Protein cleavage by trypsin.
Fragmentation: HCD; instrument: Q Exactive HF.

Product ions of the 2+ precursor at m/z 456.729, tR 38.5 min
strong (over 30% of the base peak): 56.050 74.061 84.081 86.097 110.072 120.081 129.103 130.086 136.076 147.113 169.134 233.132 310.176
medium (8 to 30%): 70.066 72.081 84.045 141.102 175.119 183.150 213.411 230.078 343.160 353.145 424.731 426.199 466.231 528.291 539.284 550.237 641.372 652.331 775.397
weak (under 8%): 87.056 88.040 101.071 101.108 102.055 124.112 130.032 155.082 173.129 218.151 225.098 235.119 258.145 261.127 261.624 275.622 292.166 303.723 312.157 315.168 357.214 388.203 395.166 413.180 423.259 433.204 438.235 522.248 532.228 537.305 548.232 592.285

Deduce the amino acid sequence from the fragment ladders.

The precursor ion at m/z 456.729 carries charge 2+, so its neutral mass is 911.443 Da.

y series (read from the C-terminus; start 19.018, water plus a proton):
y1 147.113: +128.095 = K
y2 310.176: +163.063 = Y
y3 423.259: +113.083 = L/I
y4 537.305: +114.046 = N
y5 652.331: +115.026 = D
From: last y ion; to: whole peptide (MH+); difference: 260.12 = a gap that could be L/I + M(+15.99), or P + Y

These singly charged ions give only part of the sequence: (260.12 Da)DNLYK. L is written for L/I.

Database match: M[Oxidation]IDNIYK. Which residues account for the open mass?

Gap 260.12 -> M[Oxidation]I (260.119)
The peptide's calculated mass is 911.442 Da.

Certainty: secure
Annotation: 84.081 imm K-NH3; 86.097 imm L/I; 87.056 imm N; 88.040 imm D; 101.108 imm K; 129.103 y1-H2O; 130.086 y1-NH3; 136.076 imm Y; 147.113 y1; 233.132 a2; 261.127 b2; 292.166 y2-H2O; 310.176 y2; 312.157 b3-CH4SO; 343.160 int. IDN; 423.259 y3; 424.731 parent-CH4SO²⁺; 426.199 b4-CH4SO; 537.305 y4; 539.284 b5-CH4SO; 652.331 y5